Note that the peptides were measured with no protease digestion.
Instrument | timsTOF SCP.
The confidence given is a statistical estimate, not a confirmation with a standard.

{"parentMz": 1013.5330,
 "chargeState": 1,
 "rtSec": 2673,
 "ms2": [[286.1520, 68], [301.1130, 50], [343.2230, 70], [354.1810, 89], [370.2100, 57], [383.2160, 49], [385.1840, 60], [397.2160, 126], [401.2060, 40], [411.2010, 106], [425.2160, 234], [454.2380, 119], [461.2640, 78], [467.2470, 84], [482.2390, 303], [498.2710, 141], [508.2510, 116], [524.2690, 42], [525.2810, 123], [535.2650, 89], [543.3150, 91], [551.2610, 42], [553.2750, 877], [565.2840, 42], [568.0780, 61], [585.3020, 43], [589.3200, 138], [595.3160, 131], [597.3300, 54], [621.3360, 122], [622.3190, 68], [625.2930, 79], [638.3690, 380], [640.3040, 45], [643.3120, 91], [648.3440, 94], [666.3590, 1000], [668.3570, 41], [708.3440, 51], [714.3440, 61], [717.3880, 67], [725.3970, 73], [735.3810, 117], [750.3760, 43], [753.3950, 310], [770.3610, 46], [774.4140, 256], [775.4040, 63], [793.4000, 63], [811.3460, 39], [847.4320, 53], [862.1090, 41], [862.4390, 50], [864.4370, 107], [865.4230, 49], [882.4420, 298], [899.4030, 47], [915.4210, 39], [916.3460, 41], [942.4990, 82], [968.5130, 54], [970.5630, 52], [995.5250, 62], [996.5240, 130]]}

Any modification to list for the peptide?
Modifications to report: none.

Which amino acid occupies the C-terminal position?
Leucine or isoleucine, symbol L/I.

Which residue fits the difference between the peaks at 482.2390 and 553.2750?
The distance between the peaks is 71.0360, which fits the residue mass of alanine (A), 71.0371.

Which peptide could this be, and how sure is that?
APAGGAGALSEL 99%

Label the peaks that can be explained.
y4 (461.2640) | y6 (589.3200) | y8 (717.3880) | y9 (774.4140) | y11 (942.4990) | b5 (354.1810) | b6 (425.2160) | b7 (482.2390) | b8 (553.2750) | b9 (666.3590) | b10 (753.3950) | b11 (882.4420) | b8-18 (535.2650) | b9-18 (648.3440) | b10-18 (735.3810) | b11-18 (864.4370) | a6 (397.2160) | a7 (454.2380) | a8 (525.2810) | a9 (638.3690) | a10 (725.3970) | parent-18 (995.5250) | parent-17 (996.5240) | int. ALSE (401.2060) | int. PAGGAG (411.2010) | y9 isotope (775.4040)

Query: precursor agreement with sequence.
Calculated m/z: 1013.5262; error: +6.7 ppm.

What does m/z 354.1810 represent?
The peak at m/z 354.1810 is the ion b5, which here means the first 5 residues (APAGG), charge 1+.